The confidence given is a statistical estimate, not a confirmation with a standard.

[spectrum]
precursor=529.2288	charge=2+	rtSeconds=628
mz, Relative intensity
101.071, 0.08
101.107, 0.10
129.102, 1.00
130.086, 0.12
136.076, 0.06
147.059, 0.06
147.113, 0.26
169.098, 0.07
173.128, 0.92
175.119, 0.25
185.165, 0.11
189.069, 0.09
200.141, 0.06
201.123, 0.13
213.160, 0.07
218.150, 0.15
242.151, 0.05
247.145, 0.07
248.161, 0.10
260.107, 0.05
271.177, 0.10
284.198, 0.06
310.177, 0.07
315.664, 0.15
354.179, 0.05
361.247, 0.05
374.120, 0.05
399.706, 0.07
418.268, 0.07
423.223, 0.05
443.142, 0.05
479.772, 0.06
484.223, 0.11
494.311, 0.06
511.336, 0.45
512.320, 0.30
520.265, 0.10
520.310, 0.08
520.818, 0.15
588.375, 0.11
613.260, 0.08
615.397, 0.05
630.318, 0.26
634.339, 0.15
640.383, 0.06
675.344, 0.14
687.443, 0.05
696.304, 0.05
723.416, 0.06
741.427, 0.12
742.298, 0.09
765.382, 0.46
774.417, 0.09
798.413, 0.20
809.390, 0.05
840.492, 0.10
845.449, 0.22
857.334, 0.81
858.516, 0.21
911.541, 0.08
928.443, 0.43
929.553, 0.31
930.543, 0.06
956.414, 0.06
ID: TVDEEC(pam)YK
Confidence in the match: probable, 90%
Modified residues: propionamide on C6
Elemental formula: C44H68N10O18S
Mass error: -0.3 ppm
Matched intensity: 38%
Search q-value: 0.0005
Order not fixed by the main ion series: none
Explained peaks: immonium K 101.11, y(1)-H2O 129.10, y(1)-NH3 130.09, immonium Y 136.08, y(1) 147.11, a(2) 173.13, b(2) 201.12, y(2) 310.18, internal-DEE 374.12, y(3) 484.22, y(4) 613.26, y(5) 742.30, y(6) 857.33, y(7) 956.41

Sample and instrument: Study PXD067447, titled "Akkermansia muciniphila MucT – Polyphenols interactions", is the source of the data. Organism of origin: Akkermansia muciniphila ATCC BAA-835. Experimental condition: strain: MucT (ATCC BAA-835); material: cells; medium: basal medium; treatment: vehicle control; time: 12 h. Enzyme used for proteolysis: trypsin. The measurements used Orbitrap Exploris 480 as the mass spectrometer and HCD for fragmentation.